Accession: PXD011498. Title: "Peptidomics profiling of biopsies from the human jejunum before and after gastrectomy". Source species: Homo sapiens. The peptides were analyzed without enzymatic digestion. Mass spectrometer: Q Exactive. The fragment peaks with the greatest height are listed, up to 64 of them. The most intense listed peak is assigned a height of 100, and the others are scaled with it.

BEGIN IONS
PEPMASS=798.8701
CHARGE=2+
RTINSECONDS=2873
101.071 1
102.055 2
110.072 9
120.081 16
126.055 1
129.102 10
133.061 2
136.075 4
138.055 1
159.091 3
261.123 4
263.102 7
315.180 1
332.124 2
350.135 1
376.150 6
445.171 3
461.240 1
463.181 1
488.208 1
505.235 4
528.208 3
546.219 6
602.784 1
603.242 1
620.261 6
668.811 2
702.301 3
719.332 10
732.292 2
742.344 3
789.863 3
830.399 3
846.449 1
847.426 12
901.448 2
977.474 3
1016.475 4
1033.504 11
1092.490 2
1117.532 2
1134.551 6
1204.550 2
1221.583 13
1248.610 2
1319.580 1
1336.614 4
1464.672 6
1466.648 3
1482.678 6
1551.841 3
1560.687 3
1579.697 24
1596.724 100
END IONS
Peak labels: 133.061 [y1+]; 505.235 [y4+]; 620.261 [y5+]; 719.332 [y6+]; 847.426 [y7+]; 1033.504 [y8+]; 1134.551 [y9+]; 1221.583 [y10+]; 1336.614 [y11+]; 668.811 [y11++]; 742.344 [y12++]; 261.123 [b2+]; 376.150 [b3+]; 463.181 [b4+]; 977.474 [b8+]; 1092.490 [b9+]; 1248.610 [b10+]; 1464.672 [b12+]; 488.208 [y4-NH3+]; 603.242 [y5-NH3+]; 702.301 [y6-NH3+]; 830.399 [y7-NH3+]; 1016.475 [y8-NH3+]; 1117.532 [y9-NH3+]; 1204.550 [y10-NH3+]; 602.784 [y10-NH3++]; 1319.580 [y11-NH3+]; 1466.648 [y12-NH3+]; 445.171 [b4-H2O+]; 546.219 [b5-H2O+]; 732.292 [b6-H2O+]; 789.863 [precursor-H2O++]; 1596.724 [precursor+]; 263.102 [int FD]; 315.180 [int WK]; 332.124 [int FDS-H2O]; 350.135 [int FDS]; 102.055 [immonium E]; 120.081 [immonium F]; 159.091 [immonium W]
Rank 1: [Acetyl]-AFDSTWKVDRSEN - 99%
Modifications: acetylation on the N-terminus | Molecular formula: C69H101N19O25 | Calculated monoisotopic mass: 1595.7216 Da | Precursor error: +2.5 ppm | Backbone bonds with an ion: 11 of 12 | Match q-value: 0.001 | Species: Homo sapiens